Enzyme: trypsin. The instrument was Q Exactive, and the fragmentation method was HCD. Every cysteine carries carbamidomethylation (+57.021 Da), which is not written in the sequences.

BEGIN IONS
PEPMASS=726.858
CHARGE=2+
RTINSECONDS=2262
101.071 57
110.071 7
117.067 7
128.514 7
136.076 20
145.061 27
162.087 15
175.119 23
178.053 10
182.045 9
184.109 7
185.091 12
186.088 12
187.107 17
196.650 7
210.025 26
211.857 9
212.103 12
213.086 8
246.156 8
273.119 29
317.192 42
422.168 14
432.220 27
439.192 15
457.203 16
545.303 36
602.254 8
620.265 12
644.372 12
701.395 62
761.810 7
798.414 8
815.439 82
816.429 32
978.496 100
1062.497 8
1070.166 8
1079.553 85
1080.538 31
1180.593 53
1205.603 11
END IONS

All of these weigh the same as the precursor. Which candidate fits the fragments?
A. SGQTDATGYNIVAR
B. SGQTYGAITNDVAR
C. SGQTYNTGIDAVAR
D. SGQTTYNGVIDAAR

Selected: D, SGQTTYNGVIDAAR.

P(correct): 99%
Annotated peaks: 978.496 is y9, 1079.553 is y10, 815.439 is y8, 701.395 is y7, 101.071 is Q immonium, 1180.593 is y11, 317.192 is y3, 545.303 is y5, 273.119 is b3, 432.220 is y4, 145.061 is b2, 175.119 is y1, 136.076 is Y immonium, 457.203 is b5-18, 644.372 is y6, 186.088 is int(GQ), 620.265 is b6-18, 246.156 is y2, 798.414 is y8-17, 117.067 is a2